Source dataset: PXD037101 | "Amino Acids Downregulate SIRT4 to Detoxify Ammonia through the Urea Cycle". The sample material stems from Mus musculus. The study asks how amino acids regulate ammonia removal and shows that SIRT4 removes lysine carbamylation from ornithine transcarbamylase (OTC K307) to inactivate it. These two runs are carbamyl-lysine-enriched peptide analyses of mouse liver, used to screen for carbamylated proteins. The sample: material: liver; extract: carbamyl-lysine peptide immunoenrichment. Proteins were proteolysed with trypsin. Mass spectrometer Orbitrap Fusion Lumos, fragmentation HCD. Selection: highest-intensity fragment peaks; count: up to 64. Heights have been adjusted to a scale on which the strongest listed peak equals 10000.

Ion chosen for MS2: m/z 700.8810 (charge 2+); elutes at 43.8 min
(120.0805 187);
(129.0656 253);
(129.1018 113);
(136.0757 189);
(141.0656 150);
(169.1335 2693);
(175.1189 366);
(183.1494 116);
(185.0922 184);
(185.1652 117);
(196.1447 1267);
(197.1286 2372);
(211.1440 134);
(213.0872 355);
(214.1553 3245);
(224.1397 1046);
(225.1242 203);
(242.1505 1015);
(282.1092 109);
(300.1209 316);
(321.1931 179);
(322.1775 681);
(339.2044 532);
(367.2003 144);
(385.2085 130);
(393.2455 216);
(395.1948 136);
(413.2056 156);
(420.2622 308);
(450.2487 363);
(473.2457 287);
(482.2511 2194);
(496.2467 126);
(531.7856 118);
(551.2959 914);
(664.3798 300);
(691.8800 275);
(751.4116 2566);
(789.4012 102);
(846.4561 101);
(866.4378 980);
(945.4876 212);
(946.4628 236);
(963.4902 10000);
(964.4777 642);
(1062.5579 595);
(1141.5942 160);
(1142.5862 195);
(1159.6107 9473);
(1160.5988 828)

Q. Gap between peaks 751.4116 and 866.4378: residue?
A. The match is aspartate (D): gap 115.0262, residue mass 115.0269.

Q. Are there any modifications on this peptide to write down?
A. No, there is none to report.

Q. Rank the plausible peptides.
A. QLPVPDSITGFAR - confident, 99%

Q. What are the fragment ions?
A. 120.08 imm(F); 169.13 internal-PV-CO; 175.12 y1; 183.15 internal-LP-CO; 185.09 internal-PD-CO; 197.13 internal-PV; 211.14 internal-LP; 213.09 internal-PD; 214.16 a2; 224.14 b2-H2O; 225.12 b2-NH3; 242.15 b2; 282.11 internal-PDS-H2O; 300.12 internal-PDS; 321.19 b3-H2O; 322.18 b3-NH3; 339.20 b3; 367.20 y7-H2O^2; 413.21 internal-PDSI; 420.26 b4-H2O; 450.25 y4; 473.25 y9-H2O^2; 482.25 y9^2; 531.79 y10^2; 551.30 y5; 664.38 y6; 691.88 p-H2O^2; 751.41 y7; 866.44 y8; 945.49 y9-H2O; 946.46 y9-NH3; 963.49 y9; 1062.56 y10; 1141.59 y11-H2O; 1142.59 y11-NH3; 1159.61 y11